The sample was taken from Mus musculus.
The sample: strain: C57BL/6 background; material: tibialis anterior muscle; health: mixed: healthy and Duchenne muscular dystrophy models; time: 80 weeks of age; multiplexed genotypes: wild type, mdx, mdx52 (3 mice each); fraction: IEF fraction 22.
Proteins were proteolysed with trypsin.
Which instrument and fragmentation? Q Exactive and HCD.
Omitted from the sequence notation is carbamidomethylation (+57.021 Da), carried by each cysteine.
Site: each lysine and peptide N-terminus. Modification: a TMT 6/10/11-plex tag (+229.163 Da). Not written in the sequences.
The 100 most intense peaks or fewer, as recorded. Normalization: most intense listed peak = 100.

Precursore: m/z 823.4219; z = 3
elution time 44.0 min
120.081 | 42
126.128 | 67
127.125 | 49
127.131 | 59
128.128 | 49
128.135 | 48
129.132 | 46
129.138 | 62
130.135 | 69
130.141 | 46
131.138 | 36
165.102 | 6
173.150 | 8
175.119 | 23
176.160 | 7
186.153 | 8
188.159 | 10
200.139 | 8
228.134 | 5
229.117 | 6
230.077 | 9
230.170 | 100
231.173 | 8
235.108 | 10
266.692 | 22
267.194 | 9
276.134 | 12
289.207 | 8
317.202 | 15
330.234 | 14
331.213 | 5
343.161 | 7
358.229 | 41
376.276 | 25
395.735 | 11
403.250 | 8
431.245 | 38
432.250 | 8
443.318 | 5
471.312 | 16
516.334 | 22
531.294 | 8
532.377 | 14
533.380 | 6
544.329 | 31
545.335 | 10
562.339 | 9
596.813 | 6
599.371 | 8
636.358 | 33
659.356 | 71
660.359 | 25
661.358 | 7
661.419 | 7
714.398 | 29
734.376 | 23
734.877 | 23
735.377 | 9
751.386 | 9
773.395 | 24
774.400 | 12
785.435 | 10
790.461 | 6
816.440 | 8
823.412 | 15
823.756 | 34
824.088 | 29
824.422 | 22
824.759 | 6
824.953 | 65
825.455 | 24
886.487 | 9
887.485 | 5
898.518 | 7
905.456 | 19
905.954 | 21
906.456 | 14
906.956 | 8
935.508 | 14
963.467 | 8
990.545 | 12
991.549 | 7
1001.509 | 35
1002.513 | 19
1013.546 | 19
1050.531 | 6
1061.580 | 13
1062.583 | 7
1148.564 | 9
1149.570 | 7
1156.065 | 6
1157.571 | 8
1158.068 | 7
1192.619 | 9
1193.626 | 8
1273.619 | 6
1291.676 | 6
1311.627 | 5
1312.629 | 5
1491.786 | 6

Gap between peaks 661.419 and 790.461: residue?
Measured gap 129.042 versus residue mass 129.043: a match to glutamate (E).

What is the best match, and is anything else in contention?
SNLN(+0.98)NIDFQMAAEEEKR
How sure: 99%
Next best: none in contention

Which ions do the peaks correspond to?
120.081 → imm(F)
126.128 → tag reporter
127.125 → tag reporter
127.131 → tag reporter
128.128 → tag reporter
128.135 → tag reporter
129.132 → tag reporter
129.138 → tag reporter
130.135 → tag reporter
130.141 → tag reporter
131.138 → tag reporter
175.119 → y1
200.139 → internal-NL-CO
228.134 → internal-NL
229.117 → internal-LN(+0.98)
230.077 → internal-N(+0.98)N
230.170 → whole tag
231.173 → whole tag M+1
266.692 → y2++
267.194 → y2++ M+1
276.134 → internal-FQ
289.207 → a1
317.202 → b1
331.213 → y3++
343.161 → internal-NLN(+0.98)
395.735 → y4++
403.250 → a2
431.245 → b2
432.250 → b2 M+1
516.334 → a3
531.294 → y7++
532.377 → y2
533.380 → y2 M+1
544.329 → b3
545.335 → b3 M+1
596.813 → y8++
659.356 → b4
660.359 → b4 M+1
661.358 → b4 M+2
661.419 → y3
734.376 → y10++
734.877 → y10++ M+1
735.377 → y10++ M+2
773.395 → b5
774.400 → b5 M+1
790.461 → y4
886.487 → b6
887.485 → b6 M+1
905.456 → y13++
905.954 → y13++ M+1
906.456 → y13++ M+2
906.956 → y13++ M+3
990.545 → y6
991.549 → y6 M+1
1001.509 → b7
1002.513 → b7 M+1
1061.580 → y7
1062.583 → y7 M+1
1192.619 → y8
1193.626 → y8 M+1

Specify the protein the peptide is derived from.
Adenylosuccinate lyase (Adsl, P54822), residues 67 to 83.

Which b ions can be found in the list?
b1, b2, b3, b4, b5, b6 and b7.

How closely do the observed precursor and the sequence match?
By calculation the m/z is 823.4212, which means an error of +0.8 ppm.

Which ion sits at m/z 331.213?
Peak at m/z 331.213, assigned y3++: the last 3 residues (EKR), charge 2+.